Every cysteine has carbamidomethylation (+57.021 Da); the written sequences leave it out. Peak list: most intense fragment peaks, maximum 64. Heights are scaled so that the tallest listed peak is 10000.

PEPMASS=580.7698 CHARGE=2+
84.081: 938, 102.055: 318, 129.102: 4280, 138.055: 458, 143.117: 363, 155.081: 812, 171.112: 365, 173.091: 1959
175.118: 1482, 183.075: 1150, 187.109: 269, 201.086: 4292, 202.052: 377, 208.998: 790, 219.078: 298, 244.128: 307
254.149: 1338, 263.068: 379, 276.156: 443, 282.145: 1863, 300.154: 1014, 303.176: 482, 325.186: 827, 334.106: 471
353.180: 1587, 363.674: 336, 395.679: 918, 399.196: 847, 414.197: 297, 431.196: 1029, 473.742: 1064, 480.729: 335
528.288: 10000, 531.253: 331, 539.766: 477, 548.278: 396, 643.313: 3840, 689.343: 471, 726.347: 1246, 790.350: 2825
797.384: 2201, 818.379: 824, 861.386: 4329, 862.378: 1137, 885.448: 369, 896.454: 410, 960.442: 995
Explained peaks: 102.055 [a1+]; 143.117 [AV-CO internal]; 171.112 [AV internal]; 173.091 [a2+]; 175.118 [y1+]; 183.075 [b2-H2O+]; 201.086 [b2+]; 219.078 [AM[Oxidation] internal]; 263.068 [M[Oxidation]D internal]; 282.145 [b3-H2O+]; 300.154 [b3+]; 303.176 [y2+]; 334.106 [AM[Oxidation]D internal]; 353.180 [b4-H2O+]; 395.679 [y6++]; 399.196 [y7-CH4SO++]; 431.196 [y7++]; 480.729 [y8++]; 528.288 [y4+]; 643.313 [y5+]; 726.347 [y6-CH4SO+]; 790.350 [y6+]; 797.384 [y7-CH4SO+]; 861.386 [y7+]; 896.454 [y8-CH4SO+]
Match: EAVAM[Oxidation]DPQQR (confident, 99%)
Calculated monoisotopic mass: 1159.5292 Da
Backbone bonds with an ion: 7 of 9
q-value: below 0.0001
Stretches of unproven order: E1-A2, P7-Q8

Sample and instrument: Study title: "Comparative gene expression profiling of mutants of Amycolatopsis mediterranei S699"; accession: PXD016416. Species: Amycolatopsis mediterranei S699. Recorded for this sample: material: cells. The proteins were cleaved with trypsin. MS instrument: Q Exactive.